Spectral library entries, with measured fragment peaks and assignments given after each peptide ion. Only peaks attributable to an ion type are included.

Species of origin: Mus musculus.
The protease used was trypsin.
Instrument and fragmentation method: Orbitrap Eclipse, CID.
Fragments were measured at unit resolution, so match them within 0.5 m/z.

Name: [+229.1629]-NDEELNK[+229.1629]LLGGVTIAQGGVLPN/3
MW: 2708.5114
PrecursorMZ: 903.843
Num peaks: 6
343.24 6 y3+
755.41 5 y8+
969.57 4 y10+
978.34 20 b14++
1184.11 27 b19++ or y21++
1240.77 100 b20++
How sure: 0.99